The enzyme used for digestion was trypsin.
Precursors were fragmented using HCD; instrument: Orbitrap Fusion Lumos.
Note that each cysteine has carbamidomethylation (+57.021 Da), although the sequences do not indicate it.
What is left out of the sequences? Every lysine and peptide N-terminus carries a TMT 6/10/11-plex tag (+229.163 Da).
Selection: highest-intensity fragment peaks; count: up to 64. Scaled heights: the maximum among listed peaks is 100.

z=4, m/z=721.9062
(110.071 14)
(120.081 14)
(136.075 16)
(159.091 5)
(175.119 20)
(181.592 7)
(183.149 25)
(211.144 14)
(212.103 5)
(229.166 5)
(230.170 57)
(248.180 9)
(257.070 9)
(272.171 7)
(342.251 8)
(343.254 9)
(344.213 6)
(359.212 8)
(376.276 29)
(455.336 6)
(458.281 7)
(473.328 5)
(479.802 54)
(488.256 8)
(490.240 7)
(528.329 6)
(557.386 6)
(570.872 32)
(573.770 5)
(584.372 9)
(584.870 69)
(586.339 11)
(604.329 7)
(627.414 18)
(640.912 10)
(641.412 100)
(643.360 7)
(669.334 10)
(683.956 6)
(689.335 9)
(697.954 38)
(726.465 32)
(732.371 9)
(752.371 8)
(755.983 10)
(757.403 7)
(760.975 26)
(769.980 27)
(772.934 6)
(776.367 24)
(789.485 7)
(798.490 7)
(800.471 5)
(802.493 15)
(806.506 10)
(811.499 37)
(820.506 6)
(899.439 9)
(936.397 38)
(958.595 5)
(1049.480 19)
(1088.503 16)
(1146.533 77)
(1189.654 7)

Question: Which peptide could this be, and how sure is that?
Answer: EEIKPILLGSTVPLCSAQWER
Posterior probability: 99%

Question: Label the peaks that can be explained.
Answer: 175.12 = y1; 490.24 = y3; 689.34 = y5; 776.37 = y6; 936.40 = y7; 1049.48 = y8; 1146.53 = y9; 573.77 = y9^2; 359.21 = b1; 488.26 = b2; 958.60 = b4; 479.80 = b4^2; 528.33 = b5^2; 584.87 = b6^2; 641.41 = b7^2; 697.95 = b8^2; 726.47 = b9^2; 769.98 = b10^2; 820.51 = b11^2; 760.98 = b10-H2O^2; 811.50 = b11-H2O^2; 183.15 = internal PI-CO; 211.14 = internal PI; 159.09 = W immonium; 230.17 = cleaved tag